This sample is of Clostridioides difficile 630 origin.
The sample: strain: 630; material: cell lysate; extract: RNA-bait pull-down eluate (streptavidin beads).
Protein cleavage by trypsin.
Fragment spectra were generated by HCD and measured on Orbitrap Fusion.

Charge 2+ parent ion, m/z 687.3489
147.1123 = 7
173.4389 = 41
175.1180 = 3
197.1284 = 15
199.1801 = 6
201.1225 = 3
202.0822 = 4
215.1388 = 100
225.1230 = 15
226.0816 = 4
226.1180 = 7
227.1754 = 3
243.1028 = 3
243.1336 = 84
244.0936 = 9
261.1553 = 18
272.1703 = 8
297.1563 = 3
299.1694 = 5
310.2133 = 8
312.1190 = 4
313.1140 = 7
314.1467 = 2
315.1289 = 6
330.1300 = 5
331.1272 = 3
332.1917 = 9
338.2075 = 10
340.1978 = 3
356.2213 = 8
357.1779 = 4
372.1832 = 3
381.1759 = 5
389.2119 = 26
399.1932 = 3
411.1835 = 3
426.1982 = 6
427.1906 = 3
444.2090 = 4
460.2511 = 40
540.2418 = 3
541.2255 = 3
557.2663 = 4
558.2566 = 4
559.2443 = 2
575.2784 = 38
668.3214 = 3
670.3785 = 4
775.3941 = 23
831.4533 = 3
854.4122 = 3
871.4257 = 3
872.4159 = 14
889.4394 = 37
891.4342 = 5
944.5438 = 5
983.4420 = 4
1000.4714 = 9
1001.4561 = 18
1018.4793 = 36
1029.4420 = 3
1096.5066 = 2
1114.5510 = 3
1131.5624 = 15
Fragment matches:
m/z 147.1123: y1 +K
m/z 261.1553: y2 +N
m/z 332.1917: y3 +A
m/z 389.2119: y4 +G
m/z 460.2511: y5 +A
m/z 575.2784: y6 +D
m/z 775.3941: y8 +SI
m/z 889.4394: y9 +N
m/z 1018.4793: y10 +E
m/z 1131.5624: y11 +I
m/z 243.1336: b2 +EL
m/z 356.2213: b3 +I
m/z 372.1832: y4-NH3
m/z 557.2663: y6-H2O
m/z 558.2566: y6-NH3
m/z 871.4257: y9-H2O
m/z 872.4159: y9-NH3
m/z 1000.4714: y10-H2O
m/z 1001.4561: y10-NH3
m/z 225.1230: b2-H2O
m/z 338.2075: b3-H2O
m/z 668.3214: b6-H2O
m/z 1096.5066: b11-NH3
m/z 215.1388: a2
m/z 199.1801: internal LI-CO
m/z 201.1225: internal SI
m/z 202.0822: internal NS
m/z 226.0816: internal EN-H2O
m/z 227.1754: internal LI
m/z 244.0936: internal EN
m/z 313.1140: internal ENS-H2O
m/z 314.1467: internal AGAN
m/z 315.1289: internal DAGA
m/z 331.1272: internal ENS
m/z 357.1779: internal IEN
m/z 444.2090: internal IENS
Sequences that fit:
#1 ELIENSIDAGANK, 99%
Monoisotopic mass: 1372.6834 Da
Precursor mass error: -0.1 ppm
Intensity explained: 78%
Cleavages seen: 10 of 12
Species: Clostridioides difficile
Stretches of unproven order: E1-L2, S6-I7